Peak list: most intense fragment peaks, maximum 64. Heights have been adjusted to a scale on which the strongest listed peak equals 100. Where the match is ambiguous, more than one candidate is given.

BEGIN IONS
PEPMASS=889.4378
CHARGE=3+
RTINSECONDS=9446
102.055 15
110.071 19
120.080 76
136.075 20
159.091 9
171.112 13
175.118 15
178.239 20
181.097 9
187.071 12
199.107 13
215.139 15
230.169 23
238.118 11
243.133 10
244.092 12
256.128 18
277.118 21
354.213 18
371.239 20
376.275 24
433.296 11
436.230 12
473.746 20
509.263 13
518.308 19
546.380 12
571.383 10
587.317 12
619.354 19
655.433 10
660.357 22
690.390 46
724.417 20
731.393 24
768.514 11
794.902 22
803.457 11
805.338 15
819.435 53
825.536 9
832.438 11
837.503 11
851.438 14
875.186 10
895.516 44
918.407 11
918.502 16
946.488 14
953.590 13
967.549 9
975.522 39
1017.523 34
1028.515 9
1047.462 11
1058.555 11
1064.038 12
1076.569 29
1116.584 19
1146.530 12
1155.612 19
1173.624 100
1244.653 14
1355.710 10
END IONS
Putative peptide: LEGDDQFLEVFEAPTGVEATFPVR, 0.99
Calculated mass: 2665.2912 Da
Precursor error: +0.2 ppm
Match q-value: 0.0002
Source protein: Ig-like domain-containing protein (A1BG, A0ABI8APP3)
Location: 155-178
Neutral mass: 2665.292 Da
Residues the ladder does not order: L1-E2, G3-F7, L8-E9, F11-E12, P22-V23
Fragment annotation: {"imm. E": 102.055, "imm. F": 120.080, "int. PT-CO": 171.112, "y1": 175.118, "int. PT-H2O": 181.097, "int. EG": 187.071, "int. PT": 199.107, "a2": 215.139, "int. PTG-H2O": 238.118, "b2": 243.133, "int. DQ": 244.092, "int. PTG": 256.128, "int. FE": 277.118, "y3-NH3": 354.213, "y3": 371.239, "y4": 518.308, "y11²⁺": 587.317, "y5": 619.354, "y6": 690.390, "b7": 805.338, "y7": 819.435, "y8": 918.502, "y9": 975.522, "b9": 1047.462, "y10-H2O": 1058.555, "y10": 1076.569, "b10": 1146.530, "y11-H2O": 1155.612, "y11": 1173.624, "y12": 1244.653}

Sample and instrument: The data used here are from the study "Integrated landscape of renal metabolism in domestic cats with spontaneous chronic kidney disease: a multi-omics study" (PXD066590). Species sampled: Felis catus. The sample: material: kidney cortex. Digest: trypsin. What were the spectra measured on? Orbitrap Fusion Lumos.